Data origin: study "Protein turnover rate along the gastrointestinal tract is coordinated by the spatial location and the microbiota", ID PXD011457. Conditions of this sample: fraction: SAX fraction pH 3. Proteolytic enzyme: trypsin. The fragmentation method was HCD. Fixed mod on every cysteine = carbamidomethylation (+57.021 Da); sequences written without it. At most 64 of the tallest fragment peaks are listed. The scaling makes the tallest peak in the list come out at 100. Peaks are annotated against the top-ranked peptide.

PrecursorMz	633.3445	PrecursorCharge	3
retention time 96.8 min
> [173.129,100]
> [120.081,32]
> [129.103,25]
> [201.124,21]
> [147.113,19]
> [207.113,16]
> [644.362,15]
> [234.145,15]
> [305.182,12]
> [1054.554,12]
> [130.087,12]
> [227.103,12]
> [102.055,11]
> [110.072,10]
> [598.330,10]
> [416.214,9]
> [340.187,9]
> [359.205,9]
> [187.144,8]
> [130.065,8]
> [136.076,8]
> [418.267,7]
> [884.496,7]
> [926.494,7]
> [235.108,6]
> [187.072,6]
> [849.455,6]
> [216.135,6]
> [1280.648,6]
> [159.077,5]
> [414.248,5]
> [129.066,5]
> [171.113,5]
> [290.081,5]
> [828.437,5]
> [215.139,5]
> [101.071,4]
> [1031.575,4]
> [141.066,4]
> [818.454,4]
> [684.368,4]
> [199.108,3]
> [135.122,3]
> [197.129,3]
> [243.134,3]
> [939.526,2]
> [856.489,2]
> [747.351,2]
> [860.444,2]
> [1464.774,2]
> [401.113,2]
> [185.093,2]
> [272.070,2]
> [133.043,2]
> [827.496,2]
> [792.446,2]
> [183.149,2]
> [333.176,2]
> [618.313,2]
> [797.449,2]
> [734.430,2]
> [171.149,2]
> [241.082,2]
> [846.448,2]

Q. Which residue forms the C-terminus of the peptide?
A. K (lysine).

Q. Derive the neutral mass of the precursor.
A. First m/z − 1.00728, then × 3: 1897.012 Da.

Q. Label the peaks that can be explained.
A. 147.113 y1 +K, 234.145 y2 +S, 305.182 y3 +A, 418.267 y4 +L, 644.362 y6 +PE, 734.430 y13++, 849.455 y15++ +DD, 201.124 b2 +SL, 129.103 y1-H2O, 130.087 y1-NH3, 216.135 y2-H2O, 173.129 a2, 141.066 internal-AS-H2O, 159.077 internal-AS, 187.072 internal-DA, 199.108 internal-PE-CO, 215.139 internal-IE-CO, 227.103 internal-PE, 243.134 internal-IE, 340.187 internal-PEL, 101.071 imm(Q), 102.055 imm(E)

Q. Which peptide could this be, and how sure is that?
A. SLDDALRLIEQPELASK
Estimated probability: 99%

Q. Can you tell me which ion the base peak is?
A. m/z 173.129 is labelled a2, which refers to the first 2 residues (SL), charge 1+, minus CO.